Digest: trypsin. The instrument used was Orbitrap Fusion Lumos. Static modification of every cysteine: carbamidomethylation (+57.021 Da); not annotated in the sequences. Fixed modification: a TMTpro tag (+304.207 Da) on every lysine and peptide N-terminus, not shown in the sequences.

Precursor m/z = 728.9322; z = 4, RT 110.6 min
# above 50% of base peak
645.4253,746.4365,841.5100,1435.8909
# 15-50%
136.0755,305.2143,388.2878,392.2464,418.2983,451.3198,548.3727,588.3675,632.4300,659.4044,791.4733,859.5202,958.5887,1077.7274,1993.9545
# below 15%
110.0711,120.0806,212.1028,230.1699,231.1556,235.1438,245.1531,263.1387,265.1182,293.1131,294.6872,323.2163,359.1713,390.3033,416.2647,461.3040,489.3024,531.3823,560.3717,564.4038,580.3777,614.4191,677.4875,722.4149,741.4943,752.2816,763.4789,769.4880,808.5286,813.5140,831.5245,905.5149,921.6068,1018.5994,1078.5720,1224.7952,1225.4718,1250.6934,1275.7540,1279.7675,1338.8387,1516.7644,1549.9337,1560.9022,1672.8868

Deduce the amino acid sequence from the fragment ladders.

Charge 4+ and m/z 728.9322 put the neutral mass of the precursor at 2911.700 Da.

y-ion series, C-terminus onward, starting at 19.018 (water plus a proton):
y1 451.3198: +432.3020 = K(+304.21)
y2 548.3727: +97.0529 = P
y3 645.4253: +97.0526 = P
y4 1077.7274: +432.3021 = K(+304.21)
y5 1224.7952: +147.0678 = F
y6 1338.8387: +114.0435 = N
y7 1435.8909: +97.0522 = P
y8 1549.9337: +114.0428 = N
Subtracting the last y ion from MH+: 1362.77 = a stretch that the mass alone does not identify

In the b series, reading runs from the N-terminus and begins at a proton (1.007):
b1 392.2464: +391.2391 = S with the terminal +304.21
b2 489.3024: +97.0560 = P
b3 588.3675: +99.0651 = V
b4 659.4044: +71.0369 = A
b5 746.4365: +87.0321 = S
b6 859.5202: +113.0837 = L/I
b7 958.5887: +99.0685 = V
b9 1250.6934: +292.1047 = a gap consistent with E + Y

b 1250.6934 plus y 1549.9337 differs from the neutral mass plus two protons by 113.09 = L/I

So far the sequence reads SPVASLV<gap 292.1047>LNPNFKPPK, with masses in place of the unread parts. L stands for leucine or isoleucine, which have the same mass.

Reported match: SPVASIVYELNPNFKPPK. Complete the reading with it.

292.1047 Da is YE, whose residues add up to 292.106.
The peptide's calculated mass is 2911.699 Da.

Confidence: 99%
Fragment annotation: 645.4253 y3; 746.4365 b5; 841.5100 b6-H2O; 1435.8909 y7; 859.5202 b6; 451.3198 y1; 958.5887 b7; 548.3727 y2; 659.4044 b4; 791.4733 internal PNFK; 392.2464 b1; 588.3675 b3; 305.2143 tag ion; 136.0755 Y immonium; 1077.7274 y4; 293.1131 internal YE; 212.1028 internal NP; 1549.9337 y8; 1224.7952 y5; 489.3024 b2; 1250.6934 b9; 461.3040 a2; 235.1438 internal VY-CO; 831.5245 a6; 263.1387 internal VY; 265.1182 internal YE-CO; 1338.8387 y6; 359.1713 internal PNF; 120.0806 F immonium; 560.3717 a3; 580.3777 internal FK; 323.2163 y3++; 1018.5994 y12-H2O++